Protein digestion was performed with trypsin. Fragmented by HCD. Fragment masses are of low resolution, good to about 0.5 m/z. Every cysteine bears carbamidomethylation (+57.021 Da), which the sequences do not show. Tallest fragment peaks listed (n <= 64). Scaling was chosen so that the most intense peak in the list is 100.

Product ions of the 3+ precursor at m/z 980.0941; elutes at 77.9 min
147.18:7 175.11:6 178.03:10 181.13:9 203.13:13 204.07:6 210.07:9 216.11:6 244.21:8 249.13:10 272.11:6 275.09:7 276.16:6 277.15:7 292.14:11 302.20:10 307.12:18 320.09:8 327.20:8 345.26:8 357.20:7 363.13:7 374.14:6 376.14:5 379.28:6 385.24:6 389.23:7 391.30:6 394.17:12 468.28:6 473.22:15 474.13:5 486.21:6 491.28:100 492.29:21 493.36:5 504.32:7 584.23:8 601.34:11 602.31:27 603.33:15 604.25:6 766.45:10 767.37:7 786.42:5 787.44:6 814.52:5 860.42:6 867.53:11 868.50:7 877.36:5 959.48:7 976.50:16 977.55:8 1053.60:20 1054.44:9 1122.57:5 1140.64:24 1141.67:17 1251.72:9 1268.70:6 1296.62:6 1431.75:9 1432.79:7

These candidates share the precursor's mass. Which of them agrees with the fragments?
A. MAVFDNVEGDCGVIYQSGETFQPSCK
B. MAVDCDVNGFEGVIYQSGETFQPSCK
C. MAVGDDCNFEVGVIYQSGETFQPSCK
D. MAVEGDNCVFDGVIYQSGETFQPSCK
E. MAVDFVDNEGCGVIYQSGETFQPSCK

Option D, MAVEGDNCVFDGVIYQSGETFQPSCK.

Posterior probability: 0.99
Peak annotations: 147.18 [y1+]; 175.11 [a2+]; 203.13 [b2+]; 302.20 [b3+]; 307.12 [y2+]; 394.17 [y3+]; 473.22 [y4-H2O+]; 474.13 [y4-H2O+ iso1]; 491.28 [y4+]; 492.29 [y4+ iso1]; 601.34 [y5-H2O+]; 602.31 [y5-NH3+]; 766.45 [y6+]; 860.42 [b8-NH3+]; 867.53 [y7+]; 868.50 [y7+ iso1]; 877.36 [b8+]; 959.48 [b9-NH3+]; 976.50 [b9+]; 977.55 [b9+ iso1]; 1053.60 [y9+]; 1054.44 [y9+ iso1]; 1122.57 [y10-H2O+]; 1140.64 [y10+]; 1141.67 [y10+ iso1]; 1268.70 [y11+]; 1431.75 [y12+]; 1432.79 [y12+ iso1]